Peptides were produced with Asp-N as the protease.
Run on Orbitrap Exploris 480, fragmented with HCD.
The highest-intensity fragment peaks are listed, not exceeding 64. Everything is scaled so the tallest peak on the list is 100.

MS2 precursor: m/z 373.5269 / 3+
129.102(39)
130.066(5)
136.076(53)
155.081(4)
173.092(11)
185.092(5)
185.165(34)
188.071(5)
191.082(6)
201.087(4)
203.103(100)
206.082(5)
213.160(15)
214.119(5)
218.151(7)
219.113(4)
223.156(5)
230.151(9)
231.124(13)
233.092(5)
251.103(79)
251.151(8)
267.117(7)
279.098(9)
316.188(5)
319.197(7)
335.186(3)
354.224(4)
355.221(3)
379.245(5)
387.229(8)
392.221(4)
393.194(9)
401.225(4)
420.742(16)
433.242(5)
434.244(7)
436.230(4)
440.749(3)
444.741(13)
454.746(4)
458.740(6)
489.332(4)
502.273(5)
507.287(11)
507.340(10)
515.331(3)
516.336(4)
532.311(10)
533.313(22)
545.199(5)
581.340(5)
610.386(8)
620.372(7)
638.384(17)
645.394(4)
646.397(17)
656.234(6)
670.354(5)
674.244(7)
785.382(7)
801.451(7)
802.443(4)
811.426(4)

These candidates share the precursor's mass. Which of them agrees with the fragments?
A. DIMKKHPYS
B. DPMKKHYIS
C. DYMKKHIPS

Answer C: DYMKKHIPS. Totals of matched b and y ions: 1 for A, 1 for B and 8 for C.

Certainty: 99%
Annotation:
136.076 imm. Y
185.092 y2-H2O
203.103 y2
223.156 internal-HI-CO
251.103 a2
251.151 internal-HI
279.098 b2
316.188 y3
335.186 y8+++
355.221 y6++
379.245 internal-KHI
393.194 b6-H2O++
420.742 y7++
458.740 b7++
502.273 y8++
507.340 internal-KKHI
581.340 y5
785.382 b6-H2O